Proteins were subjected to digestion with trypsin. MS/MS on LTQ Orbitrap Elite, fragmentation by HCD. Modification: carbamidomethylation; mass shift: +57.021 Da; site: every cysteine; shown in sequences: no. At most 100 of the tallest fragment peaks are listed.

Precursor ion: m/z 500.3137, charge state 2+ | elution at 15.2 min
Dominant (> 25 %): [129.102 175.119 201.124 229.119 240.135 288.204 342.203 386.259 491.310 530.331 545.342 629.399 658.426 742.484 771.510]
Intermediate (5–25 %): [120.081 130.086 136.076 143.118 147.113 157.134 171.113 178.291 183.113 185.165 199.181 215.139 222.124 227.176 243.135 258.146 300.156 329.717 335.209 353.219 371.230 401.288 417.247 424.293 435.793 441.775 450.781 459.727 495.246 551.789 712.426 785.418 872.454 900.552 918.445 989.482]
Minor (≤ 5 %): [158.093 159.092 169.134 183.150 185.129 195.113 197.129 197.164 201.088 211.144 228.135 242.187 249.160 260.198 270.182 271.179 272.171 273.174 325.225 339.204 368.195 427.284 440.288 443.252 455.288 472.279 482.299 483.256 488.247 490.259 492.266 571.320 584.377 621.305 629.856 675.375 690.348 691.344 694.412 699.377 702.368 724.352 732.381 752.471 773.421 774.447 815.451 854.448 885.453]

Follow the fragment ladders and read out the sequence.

The precursor sits at m/z 500.3137 with charge 2+, so the neutral mass is 998.613 Da.

From a start of water plus a proton (19.018), the y ions read from the C-terminal end:
y1 175.119: +156.101 = R
y2 288.204: +113.085 = L/I
y3 417.247: +129.043 = E
y4 545.342: +128.095 = K
y5 658.426: +113.084 = L/I
y6 771.510: +113.084 = L/I
y7 900.552: +129.042 = E
From the final y ion to the whole peptide (MH+): 99.07 = V

b ladder, starting at 1.007 for a proton, read from the N-terminus:
b2 229.119: +228.112 = possibly D + L/I, or E + V, or M + P (order not shown)
b3 342.203: +113.084 = L/I
b4 455.288: +113.085 = L/I
b6 712.426: +257.138 = possibly E + K, or R + T (order not shown)
From the last b ion up to MH+ less water: 269.18 = possibly L/I + R (order not shown)

The assignment is VELLKEIR, and calculation gives its mass as 998.612 Da. The masses do not tell L from I, so that choice is not read from the ladders.

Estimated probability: 99%
Annotated peaks: 158.093 y1-NH3, 175.119 y1, 201.124 a2, 229.119 b2, 271.179 y2-NH3, 273.174 y4²⁺, 288.204 y2, 329.717 y5²⁺, 342.203 b3, 353.219 int(LKE-H2O), 371.230 int(LKE), 386.259 y6²⁺, 417.247 y3, 441.775 y7-H2O²⁺, 450.781 y7²⁺, 455.288 b4, 491.310 precursor-H2O²⁺, 545.342 y4, 658.426 y5, 694.412 b6-H2O, 712.426 b6, 771.510 y6, 900.552 y7